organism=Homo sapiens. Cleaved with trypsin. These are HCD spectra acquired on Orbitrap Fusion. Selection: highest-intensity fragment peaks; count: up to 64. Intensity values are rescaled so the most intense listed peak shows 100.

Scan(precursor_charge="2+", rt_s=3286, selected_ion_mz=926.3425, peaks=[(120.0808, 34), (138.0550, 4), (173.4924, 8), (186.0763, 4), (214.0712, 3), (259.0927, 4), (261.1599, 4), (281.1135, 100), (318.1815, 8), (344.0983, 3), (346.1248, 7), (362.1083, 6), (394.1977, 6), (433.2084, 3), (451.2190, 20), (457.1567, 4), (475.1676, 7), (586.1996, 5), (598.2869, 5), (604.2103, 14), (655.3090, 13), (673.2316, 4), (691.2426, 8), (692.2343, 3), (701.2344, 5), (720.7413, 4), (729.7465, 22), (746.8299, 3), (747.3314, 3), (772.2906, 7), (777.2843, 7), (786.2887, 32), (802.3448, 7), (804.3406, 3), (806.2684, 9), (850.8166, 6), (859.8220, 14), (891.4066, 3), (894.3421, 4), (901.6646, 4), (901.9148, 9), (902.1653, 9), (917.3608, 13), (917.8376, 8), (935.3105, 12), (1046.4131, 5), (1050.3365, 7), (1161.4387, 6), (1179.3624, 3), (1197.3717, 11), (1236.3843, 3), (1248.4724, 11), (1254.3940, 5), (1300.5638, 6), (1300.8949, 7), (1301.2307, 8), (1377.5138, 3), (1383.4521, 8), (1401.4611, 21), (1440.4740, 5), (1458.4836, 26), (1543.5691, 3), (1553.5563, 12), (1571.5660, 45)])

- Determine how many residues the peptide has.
  16 residues.

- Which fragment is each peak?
  281.1135 is y2, 394.1977 is y3, 451.2190 is y4, 598.2869 is y5, 655.3090 is y6, 802.3448 is y7, 1046.4131 is y9, 1161.4387 is y10, 1248.4724 is y11, 1377.5138 is y12, 259.0927 is b2, 346.1248 is b3, 475.1676 is b4, 604.2103 is b5, 691.2426 is b6, 806.2684 is b7, 935.3105 is b8, 1050.3365 is b9, 1197.3717 is b10, 1254.3940 is b11, 1401.4611 is b12, 1458.4836 is b13, 1571.5660 is b14, 433.2084 is y4-H2O, 457.1567 is b4-H2O, 586.1996 is b5-H2O, 673.2316 is b6-H2O, 1179.3624 is b10-H2O, 1236.3843 is b11-H2O, 1383.4521 is b12-H2O, 1440.4740 is b13-H2O, 1553.5563 is b14-H2O, 1543.5691 is a14, 894.3421 is parent-CH4SO++, 261.1599 is internal LF, 318.1815 is internal FGL, 120.0808 is Imm-F

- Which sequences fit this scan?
  #1 EESEESDEDM(ox)GFGLFD (prob. 0.99)

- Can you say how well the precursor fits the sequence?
  Taking 926.3411 as the calculated m/z, the error equals +1.5 ppm.

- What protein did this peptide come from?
  Putative ribosomal protein uL10-like (RPLP0P6, Q8NHW5), residues 302 to 317 (other genes whose proteins hold it: 1).

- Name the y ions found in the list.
  y2, y3, y4, y5, y6, y7, y9, y10, y11 and y12.